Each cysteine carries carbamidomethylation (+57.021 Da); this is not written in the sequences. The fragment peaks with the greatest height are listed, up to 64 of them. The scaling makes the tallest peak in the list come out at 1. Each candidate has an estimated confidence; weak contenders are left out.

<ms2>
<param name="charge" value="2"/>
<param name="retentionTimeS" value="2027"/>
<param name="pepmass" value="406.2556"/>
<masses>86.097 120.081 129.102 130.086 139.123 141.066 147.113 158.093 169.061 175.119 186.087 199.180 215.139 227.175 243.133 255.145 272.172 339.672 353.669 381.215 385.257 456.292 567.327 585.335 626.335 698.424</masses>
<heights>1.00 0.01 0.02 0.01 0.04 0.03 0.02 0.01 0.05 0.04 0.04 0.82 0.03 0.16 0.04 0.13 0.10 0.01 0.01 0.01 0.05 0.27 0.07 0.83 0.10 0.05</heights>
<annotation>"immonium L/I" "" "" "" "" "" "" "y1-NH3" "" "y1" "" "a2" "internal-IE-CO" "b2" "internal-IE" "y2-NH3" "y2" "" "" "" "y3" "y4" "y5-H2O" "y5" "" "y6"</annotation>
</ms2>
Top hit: LIEALPR
Est. probability: 0.99
Also possible: none in contention
Molecular formula: C37H66N10O10; Calculated monoisotopic mass: 810.4963 Da; Precursor error: +0.4 ppm; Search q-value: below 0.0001; Measured neutral mass: 810.497 Da; Residues whose order the peaks leave open: none

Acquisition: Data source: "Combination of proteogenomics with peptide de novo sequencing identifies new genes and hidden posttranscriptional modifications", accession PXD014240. The sample under study is from Sordaria macrospora. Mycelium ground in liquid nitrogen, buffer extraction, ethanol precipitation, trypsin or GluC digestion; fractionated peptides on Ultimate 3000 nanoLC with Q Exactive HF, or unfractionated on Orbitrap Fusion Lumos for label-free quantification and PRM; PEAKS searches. Recorded for this sample: strain: R19027 (wild type); genotype: wild type; genome: PRJNA391581; material: mycelium; time: 7 days; medium: BMM liquid medium; method: trypsin digestion, pH 8. Digestion protease: trypsin.